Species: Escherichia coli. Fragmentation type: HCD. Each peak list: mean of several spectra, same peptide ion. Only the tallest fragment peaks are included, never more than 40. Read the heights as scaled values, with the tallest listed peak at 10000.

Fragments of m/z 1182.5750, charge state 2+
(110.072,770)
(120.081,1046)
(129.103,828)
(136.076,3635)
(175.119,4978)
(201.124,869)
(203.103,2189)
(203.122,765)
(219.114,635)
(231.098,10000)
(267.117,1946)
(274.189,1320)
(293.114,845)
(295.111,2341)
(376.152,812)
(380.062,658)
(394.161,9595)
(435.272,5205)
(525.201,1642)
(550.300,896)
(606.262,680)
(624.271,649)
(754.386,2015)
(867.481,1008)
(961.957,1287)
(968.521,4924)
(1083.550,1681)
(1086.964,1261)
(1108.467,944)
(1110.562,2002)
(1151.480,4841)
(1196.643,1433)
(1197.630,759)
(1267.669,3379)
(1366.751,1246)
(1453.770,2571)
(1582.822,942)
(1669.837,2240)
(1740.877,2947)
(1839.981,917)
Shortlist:
#1 TEYMVASESVALDTLGFDFLR - almost certain
Monoisotopic mass: 2363.1355 Da; Share of listed intensity explained: 81%; Residues the ladder does not order: T1-E2, G16-F17, F19-L20
Fragment assignments:
y(1)+ 175.119
y(3)+ 435.272
y(4)+ 550.300
y(6)+ 754.386
y(7)+ 867.481
y(8)+ 968.521
y(9)+ 1083.550
y(10)+ 1196.643
y(11)+ 1267.669
y(12)+ 1366.751
y(13)+ 1453.770
y(14)+ 1582.822
y(15)+ 1669.837
y(16)+ 1740.877
b(2)+ 231.098
b(3)+ 394.161
b(4)+ 525.201
b(5)+ 624.271
b(3)-H2O+ 376.152
b(5)-H2O+ 606.262
a(2)+ 203.103
int YM-CO 267.117
int EY 293.114
int YM 295.111
Imm-F 120.081
Imm-Y 136.076
y(10)+ iso1 1197.630